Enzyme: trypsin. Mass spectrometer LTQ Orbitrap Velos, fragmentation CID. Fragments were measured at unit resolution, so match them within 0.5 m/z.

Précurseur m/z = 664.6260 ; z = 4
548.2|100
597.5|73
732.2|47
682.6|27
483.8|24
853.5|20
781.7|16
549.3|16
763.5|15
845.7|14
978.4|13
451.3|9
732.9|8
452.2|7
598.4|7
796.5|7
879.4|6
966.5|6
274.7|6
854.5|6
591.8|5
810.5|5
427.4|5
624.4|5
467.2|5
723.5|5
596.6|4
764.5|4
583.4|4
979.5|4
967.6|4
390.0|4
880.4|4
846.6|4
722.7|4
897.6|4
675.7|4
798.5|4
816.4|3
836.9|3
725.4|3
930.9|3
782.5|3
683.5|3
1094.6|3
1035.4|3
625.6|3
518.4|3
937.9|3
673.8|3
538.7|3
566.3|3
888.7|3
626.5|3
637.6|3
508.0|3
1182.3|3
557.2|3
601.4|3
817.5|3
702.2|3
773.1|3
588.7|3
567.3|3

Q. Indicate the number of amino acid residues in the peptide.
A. It has 20 residues.

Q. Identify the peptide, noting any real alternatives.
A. (itraq8)-FTATAGIQVVGDDLTVTNPK(itraq8)
Confidence in the match: very strong, 99%

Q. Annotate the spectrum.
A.
y1 +K(itraq8): 451.3
y2 +P: 548.2
y4 +TN: 763.5
y10^2: 682.6
y11^2 +V: 732.2
y12^2 +V: 781.7
y13^2 +Q: 845.7
b3 +(itraq8)-FTA: 624.4
b4 +T: 725.4
b5 +A: 796.5
b6 +G: 853.5
b7 +I: 966.5
b7^2: 483.8
b8 +Q: 1094.6
b9^2 +V: 597.5
b15^2: 897.6
y2 iso1: 549.3
y4 iso1: 764.5
b6 iso1: 854.5
b7 iso1: 967.6

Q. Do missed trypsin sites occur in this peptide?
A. Zero missed sites.